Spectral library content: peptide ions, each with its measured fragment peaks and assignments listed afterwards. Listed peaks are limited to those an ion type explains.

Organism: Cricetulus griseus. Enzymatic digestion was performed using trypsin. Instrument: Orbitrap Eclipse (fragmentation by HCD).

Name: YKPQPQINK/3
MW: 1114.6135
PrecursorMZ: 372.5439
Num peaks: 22
129.102 884 y1-H2O
130.086 73 y1-NH3
136.075 999 Imm-Y
147.113 160 y1
187.624 26 y3(2+)
195.113 41 b3(2+)
244.130 57 y2-NH3
261.155 134 y2
275.137 29 b2-NH3
291.666 74 y5-NH3(2+)
292.167 108 b2
300.177 123 y5(2+)
339.203 31 internal PQI
363.185 46 b6-NH3(2+)
374.242 112 y3
404.221 92 y7-NH3(2+)
468.270 45 y8-NH3(2+)
485.274 128 y4-NH3
500.250 53 b4-NH3
502.294 37 y4
564.316 34 internal PQPQI
599.349 202 y5
Conf.: high

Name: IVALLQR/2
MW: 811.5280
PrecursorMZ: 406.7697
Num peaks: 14
86.096 999 Imm-L/I
143.117 68 internal VA-CO
171.112 49 internal VA
175.118 76 y1
185.164 556 a2
213.159 186 b2
284.196 43 b3
286.151 25 y2-NH3
303.175 20 y2
399.235 17 y3-NH3
416.260 90 y3
529.344 81 y4
600.381 860 y5
699.452 160 y6
Conf.: high

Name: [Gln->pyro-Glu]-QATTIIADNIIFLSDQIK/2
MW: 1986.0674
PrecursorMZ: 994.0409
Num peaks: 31
260.196 57 y2
284.127 32 b3
301.113 50 internal ADN
331.126 39 internal SDQ
343.161 36 internal DNI
357.174 48 a4
367.161 999 b4-H2O
371.230 33 y3-NH3
385.171 439 b4
388.257 83 y3
414.199 134 internal IADN
444.212 47 internal LSDQ
470.261 221 a5
480.243 771 b5-H2O
498.254 513 b5
503.279 161 y4
590.314 394 y5
611.337 302 b6
682.378 130 b7
703.396 231 y6
850.468 507 y7
911.453 59 b9
963.547 362 y8
1024.534 291 b10
1076.633 59 y9
1190.666 141 y10
1305.704 282 y11
1359.698 62 y12-NH3
1376.741 651 y12
1489.825 508 y13
1490.825 515 y13 M+1
Conf.: high